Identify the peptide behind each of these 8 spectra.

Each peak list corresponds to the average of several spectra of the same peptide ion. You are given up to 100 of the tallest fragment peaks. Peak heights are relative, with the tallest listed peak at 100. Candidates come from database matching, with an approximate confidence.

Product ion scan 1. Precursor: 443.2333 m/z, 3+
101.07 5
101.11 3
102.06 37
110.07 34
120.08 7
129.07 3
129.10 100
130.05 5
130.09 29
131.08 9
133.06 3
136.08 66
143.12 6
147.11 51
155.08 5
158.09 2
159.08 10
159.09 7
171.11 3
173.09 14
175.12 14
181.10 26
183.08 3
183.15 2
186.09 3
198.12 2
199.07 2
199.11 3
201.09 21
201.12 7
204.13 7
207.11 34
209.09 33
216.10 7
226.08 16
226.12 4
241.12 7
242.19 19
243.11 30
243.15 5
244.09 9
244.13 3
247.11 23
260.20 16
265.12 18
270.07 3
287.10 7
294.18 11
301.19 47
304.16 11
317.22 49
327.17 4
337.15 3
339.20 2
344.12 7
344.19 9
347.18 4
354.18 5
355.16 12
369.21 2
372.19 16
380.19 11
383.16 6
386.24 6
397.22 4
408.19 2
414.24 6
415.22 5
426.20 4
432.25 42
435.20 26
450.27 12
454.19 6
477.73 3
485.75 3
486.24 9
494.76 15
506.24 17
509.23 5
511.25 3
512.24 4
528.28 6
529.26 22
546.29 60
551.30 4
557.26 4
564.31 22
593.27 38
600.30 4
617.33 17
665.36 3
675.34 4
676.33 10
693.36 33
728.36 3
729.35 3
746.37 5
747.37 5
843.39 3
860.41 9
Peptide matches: {"EPIKNEANN[+0.9840]GLK": "firm, 99%"}
Backbone bonds with an ion: 10 of 11 | Source protein: Peptidyl-prolyl cis-trans isomerase B (ppiB, P23869) | Order taken from the database: E1-P2
Explained peaks: 101.11 [imm. K], 102.06 [a1], 129.10 [y1-18], 130.09 [y1-17], 147.11 [y1], 199.11 [a2], 209.09 [b2-18], 242.19 [y2-18], 260.20 [y2], 287.10 [internal NN[+0.9840]G], 317.22 [y3], 347.18 [b6-18^2+], 354.18 [internal KNE-18], 372.19 [internal KNE], 414.24 [y4-18], 415.22 [y4-17], 432.25 [y4], 450.27 [b4-18], 485.75 [y9-18^2+], 486.24 [y9-17^2+], 494.76 [y9^2+], 506.24 [b9^2+], 529.26 [y5-17], 546.29 [y5], 551.30 [y10^2+], 564.31 [b5-18], 600.30 [y6-17], 617.33 [y6], 693.36 [b6-18], 728.36 [y7-18], 729.35 [y7-17], 746.37 [y7], 843.39 [y8-17], 860.41 [y8]

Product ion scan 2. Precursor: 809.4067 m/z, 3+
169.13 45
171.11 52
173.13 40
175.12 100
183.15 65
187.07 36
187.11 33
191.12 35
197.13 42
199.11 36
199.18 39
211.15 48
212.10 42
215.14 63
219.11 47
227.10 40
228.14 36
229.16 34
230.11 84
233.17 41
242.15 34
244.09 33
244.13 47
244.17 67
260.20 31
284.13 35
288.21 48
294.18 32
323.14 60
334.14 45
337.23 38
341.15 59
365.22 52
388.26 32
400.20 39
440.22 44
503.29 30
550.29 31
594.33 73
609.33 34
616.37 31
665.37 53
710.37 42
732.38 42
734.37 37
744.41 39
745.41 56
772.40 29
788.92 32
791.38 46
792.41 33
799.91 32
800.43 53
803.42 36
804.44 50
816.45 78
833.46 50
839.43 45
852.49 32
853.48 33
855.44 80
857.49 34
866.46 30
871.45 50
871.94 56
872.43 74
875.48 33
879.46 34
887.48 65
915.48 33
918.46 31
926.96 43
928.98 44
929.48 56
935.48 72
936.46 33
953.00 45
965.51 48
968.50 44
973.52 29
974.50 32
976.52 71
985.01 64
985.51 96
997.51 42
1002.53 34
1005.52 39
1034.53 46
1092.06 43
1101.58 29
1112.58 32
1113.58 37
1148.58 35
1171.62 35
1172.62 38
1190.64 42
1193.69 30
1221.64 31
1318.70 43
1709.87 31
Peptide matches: {"EGATVVQM[+15.9949]YLQDVTASMSRPVK": "firm, 99%"}
Backbone bonds with an ion: 11 of 21 | Source protein: Periplasmic beta-glucosidase (bglX, P33363) | Order taken from the database: E1-G2, A3-T4, M8-L10, D12-V13, M17-K22
Explained peaks: 187.07 [b2], 229.16 [y2-17], 230.11 [a3], 341.15 [b4-18], 440.22 [b5-18], 788.92 [y14-18^2+], 803.42 [parent-18^3+], 804.44 [y7], 857.49 [y8-18], 871.45 [y15^2+], 871.94 [y15^2+ 13C], 872.43 [y15^2+ 13C2], 875.48 [y8], 926.96 [y16-17^2+], 935.48 [y16^2+], 953.00 [y17-64^2+], 976.52 [y9], 985.01 [y17^2+], 985.51 [y17^2+ 13C], 1034.53 [y18^2+], 1172.62 [y11-18], 1190.64 [y11], 1318.70 [y12], 1709.87 [b16]

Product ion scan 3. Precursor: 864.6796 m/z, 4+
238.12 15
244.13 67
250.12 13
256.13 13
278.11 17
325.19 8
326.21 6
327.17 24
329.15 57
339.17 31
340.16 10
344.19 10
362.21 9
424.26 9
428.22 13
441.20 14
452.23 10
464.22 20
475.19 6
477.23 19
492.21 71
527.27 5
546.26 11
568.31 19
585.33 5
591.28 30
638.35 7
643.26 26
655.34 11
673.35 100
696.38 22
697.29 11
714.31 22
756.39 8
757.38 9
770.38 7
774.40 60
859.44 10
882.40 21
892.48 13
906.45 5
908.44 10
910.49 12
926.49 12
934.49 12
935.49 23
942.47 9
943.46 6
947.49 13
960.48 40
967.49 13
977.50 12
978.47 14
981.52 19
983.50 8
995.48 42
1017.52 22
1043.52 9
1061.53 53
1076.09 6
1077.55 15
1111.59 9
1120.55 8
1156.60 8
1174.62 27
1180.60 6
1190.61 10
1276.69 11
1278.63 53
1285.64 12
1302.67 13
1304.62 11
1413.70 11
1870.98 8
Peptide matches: {"DVNYVPQN[+0.9840]TSDAPAIPSAALQQLTWTPVDQSK": "good, 90%"}
Backbone bonds with an ion: 14 of 31 | Source protein: Maltose operon periplasmic protein (malM, P03841) | Order taken from the database: D1-N3, P6-D11, P13-I15, P16-Q21, P27-V28, Q30-K32
Explained peaks: 238.12 [internal PSA-18], 250.12 [internal NY-28], 256.13 [internal PSA], 278.11 [internal NY], 325.19 [internal VPQ], 327.17 [internal PSAA], 329.15 [b3], 344.19 [y3-18], 362.21 [y3], 464.22 [a4], 475.19 [b4-17], 477.23 [y4], 492.21 [b4], 568.31 [internal PSAALQ], 591.28 [b5], 655.34 [y6-18], 673.35 [y6], 756.39 [y7-18], 774.40 [y7], 926.49 [y17-18^2+], 935.49 [y17^2+], 942.47 [y8-18], 943.46 [y8-17], 960.48 [y8], 1043.52 [y9-18], 1061.53 [y9], 1076.09 [y20^2+], 1111.59 [y21^2+], 1156.60 [y10-18], 1174.62 [y10], 1285.64 [y11-17], 1302.67 [y11], 1413.70 [y12-17]

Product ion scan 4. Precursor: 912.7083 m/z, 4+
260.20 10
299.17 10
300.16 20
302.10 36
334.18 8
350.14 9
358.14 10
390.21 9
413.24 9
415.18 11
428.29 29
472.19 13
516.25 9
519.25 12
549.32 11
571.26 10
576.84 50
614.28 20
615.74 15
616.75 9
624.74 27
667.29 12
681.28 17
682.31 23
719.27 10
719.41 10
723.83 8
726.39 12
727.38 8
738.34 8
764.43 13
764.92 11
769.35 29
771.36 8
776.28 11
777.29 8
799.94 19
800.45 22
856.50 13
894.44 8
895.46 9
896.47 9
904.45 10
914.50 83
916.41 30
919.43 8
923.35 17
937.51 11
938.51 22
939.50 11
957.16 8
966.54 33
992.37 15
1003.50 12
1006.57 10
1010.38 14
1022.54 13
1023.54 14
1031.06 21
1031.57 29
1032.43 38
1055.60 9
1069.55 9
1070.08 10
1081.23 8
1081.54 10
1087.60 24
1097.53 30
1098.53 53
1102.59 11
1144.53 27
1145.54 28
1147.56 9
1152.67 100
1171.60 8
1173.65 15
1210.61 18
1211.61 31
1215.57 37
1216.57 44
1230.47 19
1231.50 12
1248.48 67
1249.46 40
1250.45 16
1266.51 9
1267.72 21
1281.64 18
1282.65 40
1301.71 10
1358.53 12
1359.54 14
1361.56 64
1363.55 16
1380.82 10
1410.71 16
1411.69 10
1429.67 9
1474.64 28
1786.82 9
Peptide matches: {"E[-18.0106]GDYQRADESDLILEGYIAFLDPPKETTAPALK": "good, 90%"}
Backbone bonds with an ion: 14 of 32 | Source protein: Magnesium-transporting ATPase, P-type 1 (mgtA, P0ABB8) | Order taken from the database: E1-E9, S10-D11, G16-Y17, F20-L21, P24-A29, P30-A31, L32-K33
Explained peaks: 260.20 [y2], 300.16 [internal LEG], 334.18 [internal GYI], 350.14 [internal EGY], 413.24 [internal ILEG], 428.29 [y4], 576.84 [y11^2+], 615.74 [b11-18^2+], 624.74 [b11^2+], 681.28 [b12^2+], 764.43 [y14^2+], 764.92 [y14^2+ 13C], 799.94 [y15^2+], 800.45 [y15^2+ 13C], 856.50 [y16^2+], 966.54 [y18^2+], 1022.54 [y19-17^2+], 1031.06 [y19^2+], 1031.57 [y19^2+ 13C], 1055.60 [y10], 1087.60 [y20^2+], 1152.67 [y11], 1230.47 [b11-18], 1248.48 [b11], 1249.46 [b11 13C], 1250.45 [b11 13C2], 1267.72 [y12], 1301.71 [y24^2+], 1361.56 [b12], 1474.64 [b13]

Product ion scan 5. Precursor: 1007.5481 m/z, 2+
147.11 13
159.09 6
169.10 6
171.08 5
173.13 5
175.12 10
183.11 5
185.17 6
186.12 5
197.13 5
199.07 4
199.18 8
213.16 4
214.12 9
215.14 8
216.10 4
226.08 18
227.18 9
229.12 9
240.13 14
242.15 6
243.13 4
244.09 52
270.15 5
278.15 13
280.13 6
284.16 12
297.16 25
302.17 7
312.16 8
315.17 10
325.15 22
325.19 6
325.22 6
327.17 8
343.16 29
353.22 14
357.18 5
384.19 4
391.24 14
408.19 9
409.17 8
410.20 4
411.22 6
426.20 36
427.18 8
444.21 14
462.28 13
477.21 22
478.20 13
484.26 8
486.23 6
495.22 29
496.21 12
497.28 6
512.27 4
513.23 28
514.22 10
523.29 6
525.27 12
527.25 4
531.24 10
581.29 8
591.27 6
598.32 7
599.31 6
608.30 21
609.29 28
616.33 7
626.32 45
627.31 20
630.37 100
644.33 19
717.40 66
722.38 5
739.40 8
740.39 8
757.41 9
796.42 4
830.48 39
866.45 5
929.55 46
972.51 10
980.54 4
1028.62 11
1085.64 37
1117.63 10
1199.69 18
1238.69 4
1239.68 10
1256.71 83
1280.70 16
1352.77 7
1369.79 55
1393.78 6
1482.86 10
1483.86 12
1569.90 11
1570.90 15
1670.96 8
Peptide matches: {"ENVTSIIGN[+0.9840]GVVLSPAALMK": "firm, 99%"}
Backbone bonds with an ion: 16 of 19 | Source protein: Adenylosuccinate synthetase (purA, P0A7D4) | Order taken from the database: E1-N2, G8-N9, P15-A16
Explained peaks: 147.11 [y1], 169.10 [internal PA], 185.17 [internal VL-28], 186.12 [internal NV-28], 199.18 [internal II-28], 213.16 [internal VL], 214.12 [internal NV], 216.10 [a2], 226.08 [b2-18], 227.18 [internal II], 240.13 [internal PAA], 244.09 [b2], 278.15 [y2], 284.16 [internal TSI-18], 302.17 [internal TSI], 315.17 [a3], 325.15 [b3-18], 327.17 [internal SPAA], 343.16 [b3], 353.22 [internal PAAL], 391.24 [y3], 426.20 [b4-18], 427.18 [b4-17], 444.21 [b4], 462.28 [y4], 484.26 [internal PAALM], 513.23 [b5-18], 531.24 [b5], 616.33 [a6], 626.32 [b6-18], 630.37 [y6], 644.33 [b6], 717.40 [y7], 739.40 [b7-18], 740.39 [b7-17], 757.41 [b7], 796.42 [b8-18], 830.48 [y8], 929.55 [y9], 1028.62 [y10], 1085.64 [y11], 1239.68 [y13-18], 1352.77 [y14-18], 1483.86 [y15], 1570.90 [y16]

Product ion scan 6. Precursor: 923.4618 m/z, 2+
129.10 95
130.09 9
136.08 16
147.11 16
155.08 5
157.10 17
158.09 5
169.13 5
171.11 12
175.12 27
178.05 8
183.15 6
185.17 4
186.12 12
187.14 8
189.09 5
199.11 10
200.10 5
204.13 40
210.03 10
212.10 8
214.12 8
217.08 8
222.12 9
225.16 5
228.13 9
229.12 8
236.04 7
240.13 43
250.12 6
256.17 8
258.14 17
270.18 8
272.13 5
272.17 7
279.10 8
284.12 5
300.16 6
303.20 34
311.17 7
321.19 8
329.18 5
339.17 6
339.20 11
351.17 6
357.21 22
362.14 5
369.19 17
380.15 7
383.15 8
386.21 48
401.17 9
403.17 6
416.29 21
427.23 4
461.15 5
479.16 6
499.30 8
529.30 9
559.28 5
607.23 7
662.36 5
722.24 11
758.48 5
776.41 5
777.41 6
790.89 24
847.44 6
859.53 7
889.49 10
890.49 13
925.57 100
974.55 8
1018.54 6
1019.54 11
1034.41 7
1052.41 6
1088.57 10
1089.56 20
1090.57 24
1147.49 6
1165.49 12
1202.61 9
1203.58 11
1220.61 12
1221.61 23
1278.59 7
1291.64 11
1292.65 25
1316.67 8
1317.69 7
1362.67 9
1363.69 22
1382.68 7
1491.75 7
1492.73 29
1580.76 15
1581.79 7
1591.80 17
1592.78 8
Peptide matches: {"E[-18.0106]KVEAAM[+15.9949]AELNYIPNR": "firm, 99%"}
Backbone bonds with an ion: 10 of 15 | Source protein: Lactose operon repressor (lacI, P03023) | Order taken from the database: E1-K2, E4-M7, P14-N15
Explained peaks: 136.08 [imm. Y], 158.09 [y1-17], 175.12 [y1], 222.12 [b2-18], 240.13 [b2], 272.13 [y2-17], 321.19 [b3-18], 339.20 [b3], 369.19 [y3-17], 386.21 [y3], 499.30 [y4], 662.36 [y5], 776.41 [y6], 889.49 [y7], 1018.54 [y8], 1089.56 [y9], 1090.57 [y9 13C]

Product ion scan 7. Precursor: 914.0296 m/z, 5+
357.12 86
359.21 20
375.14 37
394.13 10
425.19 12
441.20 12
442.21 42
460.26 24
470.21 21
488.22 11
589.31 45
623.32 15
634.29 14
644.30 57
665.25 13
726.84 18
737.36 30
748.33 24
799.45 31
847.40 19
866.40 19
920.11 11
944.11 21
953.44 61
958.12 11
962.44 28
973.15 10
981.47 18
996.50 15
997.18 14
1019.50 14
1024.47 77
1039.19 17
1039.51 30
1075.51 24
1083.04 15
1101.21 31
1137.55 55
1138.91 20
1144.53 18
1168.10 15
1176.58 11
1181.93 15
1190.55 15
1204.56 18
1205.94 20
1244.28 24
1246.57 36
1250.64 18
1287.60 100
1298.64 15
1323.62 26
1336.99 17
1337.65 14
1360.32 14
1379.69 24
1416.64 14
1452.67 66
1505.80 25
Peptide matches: {"EMNIADYDAELWQAMEQEKVRQEEHIELIASENYTSPR": "good, 90%"}
Backbone bonds with an ion: 17 of 37 | Source protein: Serine hydroxymethyltransferase (glyA, P0A825) | Order taken from the database: E1-N3, A5-A9, A14-I26, S36-R38
Explained peaks: 357.12 [b3-18], 359.21 [y3], 375.14 [b3], 394.13 [internal DYD], 460.26 [y4], 470.21 [b4-18], 488.22 [b4], 623.32 [y5], 737.36 [y6], 866.40 [y7], 953.44 [y8], 996.50 [y25^3+], 1024.47 [y9], 1039.19 [y26^3+], 1039.51 [y26^3+ 13C], 1101.21 [y27^3+], 1137.55 [y10], 1138.91 [y28^3+], 1181.93 [y29^3+], 1250.64 [y11], 1360.32 [y34^3+], 1379.69 [y12]

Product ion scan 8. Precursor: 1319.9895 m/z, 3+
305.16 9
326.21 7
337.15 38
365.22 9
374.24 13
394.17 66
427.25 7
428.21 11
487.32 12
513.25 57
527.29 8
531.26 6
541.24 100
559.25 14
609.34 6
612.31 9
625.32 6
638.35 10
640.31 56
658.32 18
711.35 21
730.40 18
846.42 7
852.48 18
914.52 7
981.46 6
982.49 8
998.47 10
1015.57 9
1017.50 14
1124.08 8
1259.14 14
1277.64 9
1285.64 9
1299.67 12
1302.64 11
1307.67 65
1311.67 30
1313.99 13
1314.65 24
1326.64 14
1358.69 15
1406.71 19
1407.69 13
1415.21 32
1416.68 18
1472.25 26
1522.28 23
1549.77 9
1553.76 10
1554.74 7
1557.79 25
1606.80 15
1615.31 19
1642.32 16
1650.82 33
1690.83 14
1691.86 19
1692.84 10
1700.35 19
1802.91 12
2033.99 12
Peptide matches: {"EPQGFVADATINTPN[+0.9840]GVLVASGKHEDMYTAINELINK": "good, 90%"}
Backbone bonds with an ion: 16 of 36 | Source protein: Ribosome-associated inhibitor A (raiA, P0AD49) | Order taken from the database: E1-F5, T10-I11, N12-T13, N15-V19, A20-K23, E25-Y28, A30-I31, N32-E33, I35-K37
Explained peaks: 337.15 [b3-18], 374.24 [y3], 394.17 [b4-18], 428.21 [internal AINE], 487.32 [y4], 531.26 [a5], 541.24 [b5-18], 559.25 [b5], 640.31 [b6-18], 658.32 [b6], 711.35 [b7-18], 730.40 [y6], 914.52 [y8], 998.47 [b10-18], 1015.57 [y9], 1017.50 [y18^2+], 1259.14 [y23^2+], 1307.67 [y24^2+], 1313.99 [parent-18^3+], 1326.64 [b13-18], 1406.71 [y12-18], 1407.69 [y12-17], 1415.21 [y26^2+], 1522.28 [y28^2+], 1553.76 [y13], 1554.74 [y13 13C], 1557.79 [y29^2+], 1606.80 [y30-17^2+], 1615.31 [y30^2+], 1642.32 [y31-17^2+], 1650.82 [y31^2+], 1690.83 [y14], 1691.86 [y32-17^2+], 1700.35 [y32^2+], 2033.99 [y18]

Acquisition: Organism of origin: Escherichia coli. The fragments were produced by HCD.